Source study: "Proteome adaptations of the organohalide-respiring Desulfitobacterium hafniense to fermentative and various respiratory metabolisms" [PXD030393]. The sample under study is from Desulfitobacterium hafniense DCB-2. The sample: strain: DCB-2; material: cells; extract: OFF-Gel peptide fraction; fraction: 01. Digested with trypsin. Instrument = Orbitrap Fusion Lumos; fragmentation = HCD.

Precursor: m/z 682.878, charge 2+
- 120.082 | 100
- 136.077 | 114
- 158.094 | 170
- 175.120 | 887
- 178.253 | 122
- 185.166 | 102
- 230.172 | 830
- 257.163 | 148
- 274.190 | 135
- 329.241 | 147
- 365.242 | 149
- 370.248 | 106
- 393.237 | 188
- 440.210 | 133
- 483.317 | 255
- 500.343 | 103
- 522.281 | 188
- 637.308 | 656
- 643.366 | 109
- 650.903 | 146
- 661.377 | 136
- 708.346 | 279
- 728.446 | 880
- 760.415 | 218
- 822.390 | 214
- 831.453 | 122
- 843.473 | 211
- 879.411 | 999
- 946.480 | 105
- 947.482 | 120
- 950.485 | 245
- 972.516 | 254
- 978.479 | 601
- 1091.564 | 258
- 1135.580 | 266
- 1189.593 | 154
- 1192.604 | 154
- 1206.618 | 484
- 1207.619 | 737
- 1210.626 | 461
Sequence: [+229.1629]-YEDANGVLVR
Certainty: 99%
Not ruled out: none
Mods: a TMT 6/10/11-plex tag on the N-terminus | Chemical formula: C57[13C]4H98N15[15N]O19 | Explained intensity: 64% | Bond coverage: 9 of 9 | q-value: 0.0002 | Precursor neutral mass: 1363.741 Da
Annotated peaks:
136.077	imm. Y
158.094	y1-NH3
175.120	y1
230.172	tag ion
257.163	y2-NH3
274.190	y2
365.242	a1
370.248	y3-NH3
393.237	b1
522.281	b2
637.308	b3
708.346	b4
728.446	y7
822.390	b5
843.473	y8
879.411	b6
950.485	a7
972.516	y9
978.479	b7
1091.564	b8